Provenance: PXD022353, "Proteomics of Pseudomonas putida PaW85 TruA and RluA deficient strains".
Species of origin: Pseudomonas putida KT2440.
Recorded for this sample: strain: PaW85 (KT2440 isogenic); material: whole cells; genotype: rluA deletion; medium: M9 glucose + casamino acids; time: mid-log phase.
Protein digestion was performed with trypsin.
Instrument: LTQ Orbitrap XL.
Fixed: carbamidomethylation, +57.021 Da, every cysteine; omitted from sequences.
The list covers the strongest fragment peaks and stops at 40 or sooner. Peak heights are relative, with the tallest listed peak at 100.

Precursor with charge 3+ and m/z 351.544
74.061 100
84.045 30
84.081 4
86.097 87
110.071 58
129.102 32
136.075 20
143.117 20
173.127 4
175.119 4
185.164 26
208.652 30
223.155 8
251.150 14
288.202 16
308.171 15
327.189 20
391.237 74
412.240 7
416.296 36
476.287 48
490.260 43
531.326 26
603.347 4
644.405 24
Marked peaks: {"74.061": "y_1++", "84.081": "K-NH3 immonium", "86.097": "L/I immonium", "110.071": "H immonium", "129.102": "y_1-H2O", "208.652": "y_3++", "223.155": "IH-CO internal", "251.150": "IH internal", "308.171": "GIH internal", "391.237": "y_6++", "416.296": "y_3", "476.287": "y_8++", "531.326": "y_4", "644.405": "y_5"}
ID: TGIHIDIRK - high, 99%
PTMs: none
Protein's organism: Pseudomonas putida
Precursor neutral mass: 1051.610 Da
Order not fixed by the main ion series: G2-I3, I7-R8